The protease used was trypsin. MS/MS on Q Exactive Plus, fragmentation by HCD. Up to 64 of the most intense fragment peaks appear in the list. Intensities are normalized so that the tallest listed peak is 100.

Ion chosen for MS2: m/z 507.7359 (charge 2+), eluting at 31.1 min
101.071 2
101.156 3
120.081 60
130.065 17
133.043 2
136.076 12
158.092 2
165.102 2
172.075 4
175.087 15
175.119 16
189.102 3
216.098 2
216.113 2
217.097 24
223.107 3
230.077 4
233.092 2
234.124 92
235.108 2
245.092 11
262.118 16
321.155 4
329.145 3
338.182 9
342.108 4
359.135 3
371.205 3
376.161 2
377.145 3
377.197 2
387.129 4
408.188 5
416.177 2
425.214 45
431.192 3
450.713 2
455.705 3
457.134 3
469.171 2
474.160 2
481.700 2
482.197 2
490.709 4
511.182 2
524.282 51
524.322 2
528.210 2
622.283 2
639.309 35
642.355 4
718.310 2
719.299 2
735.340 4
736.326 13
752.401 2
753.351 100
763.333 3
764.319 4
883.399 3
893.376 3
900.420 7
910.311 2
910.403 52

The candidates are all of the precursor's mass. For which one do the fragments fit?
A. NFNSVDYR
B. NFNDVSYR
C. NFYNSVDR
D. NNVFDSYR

B, sequence NFNDVSYR.

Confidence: 99%
Peak annotations:
  753.351 y6
  234.124 a2
  120.081 immonium F
  524.282 y4
  425.214 y3
  639.309 y5
  262.118 b2
  175.119 y1
  736.326 y6-17
  136.076 immonium Y
  245.092 b2-17
  338.182 y2
  900.420 y7
  408.188 y3-17
  230.077 internal-ND
  735.340 y6-18
  321.155 y2-17
  377.145 internal-FND
  329.145 internal-NDV
  359.135 b3-17
  883.399 y7-17
  158.092 y1-17
  416.177 internal-NDVS
  450.713 y7^2+
  474.160 b4-17
  376.161 b3
  622.283 y5-17